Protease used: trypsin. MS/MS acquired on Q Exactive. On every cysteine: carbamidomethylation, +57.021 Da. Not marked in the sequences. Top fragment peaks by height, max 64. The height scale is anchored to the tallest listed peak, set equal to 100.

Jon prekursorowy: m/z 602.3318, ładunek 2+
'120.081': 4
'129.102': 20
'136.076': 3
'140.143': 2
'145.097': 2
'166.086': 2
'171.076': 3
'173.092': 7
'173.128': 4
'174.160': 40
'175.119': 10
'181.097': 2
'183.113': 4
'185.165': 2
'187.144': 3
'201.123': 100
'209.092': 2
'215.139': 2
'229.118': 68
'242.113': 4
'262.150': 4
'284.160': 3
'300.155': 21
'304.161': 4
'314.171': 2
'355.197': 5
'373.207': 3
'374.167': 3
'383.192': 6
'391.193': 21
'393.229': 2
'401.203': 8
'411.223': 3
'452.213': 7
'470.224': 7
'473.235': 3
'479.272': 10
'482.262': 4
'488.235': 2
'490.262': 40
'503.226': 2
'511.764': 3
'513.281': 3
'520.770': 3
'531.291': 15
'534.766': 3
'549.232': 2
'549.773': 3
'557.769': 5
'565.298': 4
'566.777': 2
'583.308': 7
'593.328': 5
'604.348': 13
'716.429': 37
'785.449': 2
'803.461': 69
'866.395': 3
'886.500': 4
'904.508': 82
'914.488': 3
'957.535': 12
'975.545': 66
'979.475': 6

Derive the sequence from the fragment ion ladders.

Given a precursor m/z of 602.3318 and a charge of 2+, the neutral mass equals 1202.649 Da.

From a start of water plus a proton (19.018), the y ions read from the C-terminal end:
y1 175.119: +156.101 = R
y2 304.161: +129.042 = E
y3 391.193: +87.032 = S
y4 490.262: +99.069 = V
y6 716.429: +226.167 = maybe L/I + L/I
y7 803.461: +87.032 = S
y8 904.508: +101.047 = T
y9 975.545: +71.037 = A
Delta (MH+ - last y): 228.11 = possibly D + L/I, or E + V, or M + P (order not shown)

Reading the b ions from the N-terminus, with a proton (1.007) as the start:
b2 229.118: +228.111 = possibly D + L/I, or E + V, or M + P (order not shown)
b3 300.155: +71.037 = A
b4 401.203: +101.048 = T
b5 488.235: +87.032 = S

The steps fix [228.111]ATS[226.167]VSER, where a mass stands for residues that they leave open.

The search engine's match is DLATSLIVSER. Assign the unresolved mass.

228.111 Da is DL, whose residues add up to 228.111.
226.167 Da is LI, whose residues add up to 226.168.
Peptide mass: 1202.651 Da (calculated).

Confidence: 99%
Peak identities: int. AT-CO (145.10) | int. AT (173.09) | y1 (175.12) | a2 (201.12) | b2 (229.12) | b3 (300.16) | y2 (304.16) | a4 (373.21) | y3-NH3 (374.17) | b4-H2O (383.19) | y3 (391.19) | y7-H2O++ (393.23) | b4 (401.20) | b5-H2O (470.22) | y4-NH3 (473.24) | y9-H2O++ (479.27) | b5 (488.24) | y4 (490.26) | b6-H2O (583.31) | precursor-H2O++ (593.33) | y6 (716.43) | y7-H2O (785.45) | y7 (803.46) | y8-H2O (886.50) | y8 (904.51) | y9-H2O (957.54) | y9 (975.55)